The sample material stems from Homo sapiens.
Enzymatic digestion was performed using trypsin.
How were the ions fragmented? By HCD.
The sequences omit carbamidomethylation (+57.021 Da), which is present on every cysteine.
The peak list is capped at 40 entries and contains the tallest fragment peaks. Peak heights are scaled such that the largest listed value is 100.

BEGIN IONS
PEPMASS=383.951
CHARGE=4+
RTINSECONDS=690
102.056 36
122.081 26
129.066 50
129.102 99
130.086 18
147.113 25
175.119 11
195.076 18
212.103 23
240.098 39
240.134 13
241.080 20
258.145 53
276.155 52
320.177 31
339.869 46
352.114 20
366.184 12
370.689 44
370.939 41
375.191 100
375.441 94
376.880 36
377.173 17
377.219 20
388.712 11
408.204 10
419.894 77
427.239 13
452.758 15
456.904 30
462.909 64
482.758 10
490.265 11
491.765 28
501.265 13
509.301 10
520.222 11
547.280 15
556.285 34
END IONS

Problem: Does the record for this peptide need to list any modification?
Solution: No, none.

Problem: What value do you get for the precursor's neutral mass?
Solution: Evaluating 4 × (m/z − 1.00728) gives 1531.775 Da.

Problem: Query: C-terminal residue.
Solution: Lysine (K)

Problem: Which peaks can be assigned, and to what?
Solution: y(1)-H2O (129.10); y(2)-H2O (258.15); y(2) (276.16); y(8)³⁺ (339.87); b(2)-H2O (240.10); a(1) (102.06); y(1) (147.11); b(2)-NH3 (241.08); y(1)-NH3 (130.09); y(7)²⁺ (452.76); internal-KKED (501.27); y(6)²⁺ (388.71); y(4) (520.22); y(8)²⁺ (509.30)

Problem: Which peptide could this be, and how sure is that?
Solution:
1) EQEELKKKEDEK [0.99]

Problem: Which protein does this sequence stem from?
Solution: U2 snRNP-associated SURP motif-containing protein (U2SURP, O15042), residues 100 to 111.

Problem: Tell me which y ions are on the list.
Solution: y1, y2, y4, y6, y7 and y8.

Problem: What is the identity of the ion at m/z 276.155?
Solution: m/z 276.155 corresponds to y(2), i.e. the last 2 residues (EK), charge 1+.